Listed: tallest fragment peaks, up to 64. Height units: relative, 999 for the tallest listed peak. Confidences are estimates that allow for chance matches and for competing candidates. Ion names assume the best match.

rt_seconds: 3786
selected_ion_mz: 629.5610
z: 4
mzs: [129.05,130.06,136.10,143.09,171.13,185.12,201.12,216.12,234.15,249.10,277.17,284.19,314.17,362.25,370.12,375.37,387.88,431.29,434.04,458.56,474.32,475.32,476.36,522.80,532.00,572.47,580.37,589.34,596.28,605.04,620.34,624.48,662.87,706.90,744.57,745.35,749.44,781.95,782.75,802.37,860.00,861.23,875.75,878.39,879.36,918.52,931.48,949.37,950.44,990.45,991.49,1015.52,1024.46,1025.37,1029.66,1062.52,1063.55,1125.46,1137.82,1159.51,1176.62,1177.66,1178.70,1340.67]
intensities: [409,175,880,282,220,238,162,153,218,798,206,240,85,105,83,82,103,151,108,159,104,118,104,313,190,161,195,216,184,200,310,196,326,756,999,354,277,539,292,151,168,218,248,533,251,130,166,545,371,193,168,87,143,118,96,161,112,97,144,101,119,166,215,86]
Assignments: 234.15: y2 +SK, 362.25: y3 +K, 620.34: y5 +EE, 749.44: y6 +E, 375.37: y6^2, 878.39: y7 +E, 949.37: y8 +A, 475.32: y8^2, 1062.52: y9 +L, 532.00: y9^2, 1176.62: y10 +N, 277.17: b2 +LY, 431.29: b7^2, 990.45: b8 +E, 129.05: y1-18, 216.12: y2-18, 931.48: y8-18, 1159.51: y10-17, 249.10: a2, 136.10: Imm-Y, 879.36: y7 13C, 950.44: y8 13C, 1063.55: y9 13C
Assignment: LYEDRIAEFTTNLAEEEEKSK (prob. 99%)
Modified residues: none
Calculated mass: 2514.2126 Da
Precursor mass error: +0.9 ppm
Backbone bonds with an ion: 11 of 20
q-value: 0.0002
Organism: Xenopus laevis
Neutral mass: 2514.215 Da
Order not shown by the fragments: L1-Y2, E3-A7, F9-T11, S20-K21

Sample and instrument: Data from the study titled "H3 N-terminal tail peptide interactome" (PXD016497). The material is from Xenopus laevis. Conditions of this sample: material: egg extract; extract: biotinylated H3.3 N-terminal tail peptide pull-down, streptavidin beads. enzyme=trypsin. The measurements used Orbitrap Fusion as the mass spectrometer and HCD for fragmentation. Fragments were measured at unit resolution, so match them within 0.5 m/z.